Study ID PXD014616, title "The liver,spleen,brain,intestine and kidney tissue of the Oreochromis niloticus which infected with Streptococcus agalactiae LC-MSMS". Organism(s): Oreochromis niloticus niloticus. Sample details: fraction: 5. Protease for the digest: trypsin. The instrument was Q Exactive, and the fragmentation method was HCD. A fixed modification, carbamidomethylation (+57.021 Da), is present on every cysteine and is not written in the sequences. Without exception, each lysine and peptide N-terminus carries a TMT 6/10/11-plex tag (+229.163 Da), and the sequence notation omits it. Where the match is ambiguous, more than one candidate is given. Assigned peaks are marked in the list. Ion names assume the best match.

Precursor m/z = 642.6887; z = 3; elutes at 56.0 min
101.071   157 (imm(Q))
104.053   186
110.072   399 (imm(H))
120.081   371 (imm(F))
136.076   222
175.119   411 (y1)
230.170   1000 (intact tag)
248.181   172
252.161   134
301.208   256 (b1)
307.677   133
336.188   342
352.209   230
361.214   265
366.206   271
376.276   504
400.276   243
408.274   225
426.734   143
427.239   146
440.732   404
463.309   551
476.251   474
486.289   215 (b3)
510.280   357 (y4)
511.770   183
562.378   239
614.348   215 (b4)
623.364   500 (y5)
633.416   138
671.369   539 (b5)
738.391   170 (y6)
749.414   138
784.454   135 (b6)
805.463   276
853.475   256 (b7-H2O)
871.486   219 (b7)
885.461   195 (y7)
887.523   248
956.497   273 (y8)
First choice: AGQQGLSVAFDLPTHR
Assignment confidence: confident
Modifications: only the fixed ones
Error: +6.3 ppm
Share of listed intensity explained: 49%
Cleavages seen: 12 of 15
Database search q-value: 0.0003
Stretches of unproven order: G2-Q3, P13-H15